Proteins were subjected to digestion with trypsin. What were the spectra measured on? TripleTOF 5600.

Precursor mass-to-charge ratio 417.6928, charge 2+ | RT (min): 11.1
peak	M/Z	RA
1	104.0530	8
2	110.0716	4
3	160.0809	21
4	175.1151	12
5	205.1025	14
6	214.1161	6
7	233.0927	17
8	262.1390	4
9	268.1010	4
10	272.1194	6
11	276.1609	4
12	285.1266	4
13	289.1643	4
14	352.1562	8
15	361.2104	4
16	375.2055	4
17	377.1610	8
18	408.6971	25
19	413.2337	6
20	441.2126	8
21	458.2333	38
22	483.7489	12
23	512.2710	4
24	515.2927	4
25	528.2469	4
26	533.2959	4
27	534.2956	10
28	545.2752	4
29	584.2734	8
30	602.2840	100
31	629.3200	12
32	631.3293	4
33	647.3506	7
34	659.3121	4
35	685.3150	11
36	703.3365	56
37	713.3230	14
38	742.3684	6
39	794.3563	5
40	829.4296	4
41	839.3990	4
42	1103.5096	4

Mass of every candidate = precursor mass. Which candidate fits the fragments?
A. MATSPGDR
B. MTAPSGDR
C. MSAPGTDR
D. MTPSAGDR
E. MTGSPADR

E, namely MTGSPADR. The number of matched b and y ions is 1 for A, 3 for B, 2 for C, 3 for D and 5 for E.

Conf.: 0.99
Ions assigned:
imm. M 104.0530
y1 175.1151
a2 205.1025
b2 233.0927
y4-NH3 441.2126
y4 458.2333
y5-NH3 528.2469
y5 545.2752
y6-H2O 584.2734
y6 602.2840
y7-H2O 685.3150
y7 703.3365